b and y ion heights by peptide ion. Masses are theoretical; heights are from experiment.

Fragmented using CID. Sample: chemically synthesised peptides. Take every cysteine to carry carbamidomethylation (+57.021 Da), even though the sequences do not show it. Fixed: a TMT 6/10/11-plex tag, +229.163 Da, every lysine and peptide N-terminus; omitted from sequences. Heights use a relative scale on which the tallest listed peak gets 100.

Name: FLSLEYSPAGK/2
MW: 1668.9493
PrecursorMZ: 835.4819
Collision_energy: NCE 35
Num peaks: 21
376.2757 13 y1
377.2386 35 b1
433.2972 18 y2
490.3227 31 b2
504.3343 4 y3
547.3082 1 y8^2
577.3547 34 b3
601.3871 100 y4
688.4191 72 y5
690.4388 34 b4
819.4814 76 b5
851.4824 63 y6
980.5250 42 y7
982.5447 54 b6
1069.5768 59 b7
1093.6091 22 y8
1166.6295 1 b8
1180.6411 47 y9
1237.6666 7 b9
1293.7252 26 y10
1294.6881 19 b10

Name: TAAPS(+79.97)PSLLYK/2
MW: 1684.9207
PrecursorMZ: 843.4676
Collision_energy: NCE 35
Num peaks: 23
331.2179 8 b1
376.2757 13 y1
402.2550 21 b2
426.7733 1 y5^2
473.2921 58 b3
475.2996 3 y6^2
539.3391 12 y2
558.7988 2 y7^2
570.3448 1 b4
607.3252 3 y8^2
652.4232 13 y3
737.3433 4 b5
765.5072 8 y4
834.3960 25 b6
852.5392 1 y5
949.5920 100 y6
1034.5121 2 b8
1116.5903 17 y7
1147.5962 5 b9
1213.6431 37 y8
1284.6802 5 y9
1310.6595 7 b10
1355.7173 2 y10

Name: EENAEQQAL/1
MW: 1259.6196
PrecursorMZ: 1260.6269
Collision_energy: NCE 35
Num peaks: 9
359.2128 2 b1
488.2554 10 b2
602.2983 17 b3
673.3354 22 b4
802.3781 59 b5
902.4214 8 y8
930.4366 59 b6
1058.4952 100 b7
1129.5323 98 b8